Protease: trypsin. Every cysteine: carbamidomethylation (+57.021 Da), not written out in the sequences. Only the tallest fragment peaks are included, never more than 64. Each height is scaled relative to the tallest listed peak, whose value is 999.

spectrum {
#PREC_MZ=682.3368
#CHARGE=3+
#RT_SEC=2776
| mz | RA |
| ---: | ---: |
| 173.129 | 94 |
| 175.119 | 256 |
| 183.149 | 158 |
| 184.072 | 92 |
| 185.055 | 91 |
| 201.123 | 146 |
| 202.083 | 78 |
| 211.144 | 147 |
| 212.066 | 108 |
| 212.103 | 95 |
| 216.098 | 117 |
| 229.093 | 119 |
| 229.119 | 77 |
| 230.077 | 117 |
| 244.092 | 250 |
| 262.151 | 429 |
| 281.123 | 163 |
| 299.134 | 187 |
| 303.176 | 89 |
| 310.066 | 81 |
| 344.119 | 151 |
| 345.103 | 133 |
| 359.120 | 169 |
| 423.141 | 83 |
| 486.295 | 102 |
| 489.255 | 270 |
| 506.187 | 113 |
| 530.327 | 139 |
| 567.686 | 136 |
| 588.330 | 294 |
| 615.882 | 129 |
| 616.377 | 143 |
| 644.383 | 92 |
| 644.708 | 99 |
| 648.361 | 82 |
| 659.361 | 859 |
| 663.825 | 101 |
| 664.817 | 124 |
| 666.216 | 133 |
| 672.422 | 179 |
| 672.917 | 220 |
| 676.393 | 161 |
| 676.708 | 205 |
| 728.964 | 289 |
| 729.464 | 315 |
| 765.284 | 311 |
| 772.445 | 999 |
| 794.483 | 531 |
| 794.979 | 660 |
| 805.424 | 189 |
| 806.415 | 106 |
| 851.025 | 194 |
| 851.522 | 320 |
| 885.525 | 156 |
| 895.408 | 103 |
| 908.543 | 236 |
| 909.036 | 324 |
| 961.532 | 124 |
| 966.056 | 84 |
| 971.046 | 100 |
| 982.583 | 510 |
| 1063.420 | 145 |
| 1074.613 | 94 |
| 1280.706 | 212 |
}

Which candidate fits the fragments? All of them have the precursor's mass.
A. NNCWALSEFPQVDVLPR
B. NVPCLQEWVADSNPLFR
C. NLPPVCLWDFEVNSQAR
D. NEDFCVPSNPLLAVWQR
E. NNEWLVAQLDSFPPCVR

Candidate D: NEDFCVPSNPLLAVWQR. The counts of b and y ions that match are 2 for A, 1 for B, 1 for C, 15 for D and 2 for E.

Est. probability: 0.99
Peak annotations:
y1	175.12
y2	303.18
y3	489.26
y4	588.33
y5	659.36
y6	772.45
y7	885.53
y8	982.58
y11	1280.71
b2	244.09
b3	359.12
b4	506.19
b5	666.22
b6	765.28
b9	1063.42
a2	216.10
internal-PSN-18	281.12
internal-PSN	299.13